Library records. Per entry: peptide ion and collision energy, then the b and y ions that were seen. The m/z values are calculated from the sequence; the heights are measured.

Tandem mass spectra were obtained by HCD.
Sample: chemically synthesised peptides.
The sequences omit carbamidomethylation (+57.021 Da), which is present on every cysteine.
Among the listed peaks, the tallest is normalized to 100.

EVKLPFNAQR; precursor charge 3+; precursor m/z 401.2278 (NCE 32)
175.1190	30	y1
187.6110	1	y3^2
229.1183	2	b2
303.1775	20	y2
366.6930	5	y6^2
374.2146	53	y3
470.2973	13	b4
488.2576	100	y4
567.3501	4	b5
635.3260	16	y5
732.3787	22	y6
845.4628	3	y7

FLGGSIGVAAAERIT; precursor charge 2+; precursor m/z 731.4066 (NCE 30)
120.0655	3	y1
261.1598	19	b2
318.1812	5	b3
375.2027	5	b4
389.2507	6	y3
462.2347	8	b5
518.2933	5	y4
575.3188	2	b6
589.3304	10	y5
615.3355	2	b13^2
632.3402	1	b7
657.8724	2	y14^2
660.3675	19	y6
671.8775	1	b14^2
731.4046	62	y7
830.4730	13	y8
887.4945	100	y9
1000.5786	14	y10
1087.6106	8	y11
1144.6321	5	y12
1201.6536	35	y13

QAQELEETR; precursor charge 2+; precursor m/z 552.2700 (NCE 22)
175.1190	7	y1
200.1030	21	b2
276.1666	25	y2
328.1616	7	b3
405.2092	43	y3
452.7222	21	y7^2
457.2041	4	b4
534.2518	100	y4
647.3359	57	y5
776.3785	46	y6
904.4371	32	y7
975.4742	7	y8

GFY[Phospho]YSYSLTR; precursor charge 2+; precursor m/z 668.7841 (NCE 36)
175.1190	25	y1
205.0972	42	b2
276.1666	15	y2
389.2507	12	y3
448.1268	73	b3
476.2827	41	y4
611.1901	2	b4
639.3461	39	y5
726.3781	100	y6
889.4414	95	y7
1132.4711	56	y8